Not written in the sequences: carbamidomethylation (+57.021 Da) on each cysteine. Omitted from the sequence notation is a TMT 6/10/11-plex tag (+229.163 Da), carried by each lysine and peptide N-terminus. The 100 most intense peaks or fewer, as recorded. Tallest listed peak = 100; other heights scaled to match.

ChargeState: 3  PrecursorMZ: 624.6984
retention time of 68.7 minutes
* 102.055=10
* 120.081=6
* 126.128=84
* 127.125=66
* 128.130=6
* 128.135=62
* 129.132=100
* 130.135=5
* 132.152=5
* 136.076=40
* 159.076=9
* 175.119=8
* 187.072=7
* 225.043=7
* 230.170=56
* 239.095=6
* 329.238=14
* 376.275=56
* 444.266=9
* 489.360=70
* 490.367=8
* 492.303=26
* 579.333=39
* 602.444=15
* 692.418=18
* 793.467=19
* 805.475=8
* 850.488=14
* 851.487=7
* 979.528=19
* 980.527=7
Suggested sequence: VYSLTGEQYILK
Match probability: 99%
Chemical formula: C82[13C]8H144N16[15N]2O24 | Monoisotopic mass: 1871.0810 Da | Precursor error: -4.1 ppm | Explained intensity: 94% | Bonds covered: 10 of 11 | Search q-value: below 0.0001 | Source protein: Cathepsin D (ctsd, Q8AWD9) | Position in protein: 332-343
Interpreted peaks: 102.06 imm. E; 126.13 reporter ion; 127.13 reporter ion; 128.13 reporter ion; 128.14 reporter ion; 129.13 reporter ion; 130.14 reporter ion; 136.08 imm. Y; 159.08 internal TG; 187.07 internal GE; 230.17 intact tag; 329.24 b1; 376.28 y1; 489.36 y2; 490.37 y2+i; 492.30 b2; 579.33 b3; 602.44 y3; 692.42 b4; 793.47 b5; 850.49 b6; 851.49 b6+i; 979.53 b7; 980.53 b7+i

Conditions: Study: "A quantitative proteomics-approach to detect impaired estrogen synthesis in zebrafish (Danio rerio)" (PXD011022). Source organism: Danio rerio. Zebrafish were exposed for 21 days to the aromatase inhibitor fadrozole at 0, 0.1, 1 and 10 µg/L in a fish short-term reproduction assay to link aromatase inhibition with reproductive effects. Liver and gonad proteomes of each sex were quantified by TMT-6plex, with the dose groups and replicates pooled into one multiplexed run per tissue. Sample details: material: testis; time: 21 days exposure. Peptides were produced with trypsin as the protease. Mass spectrometer used: Q Exactive.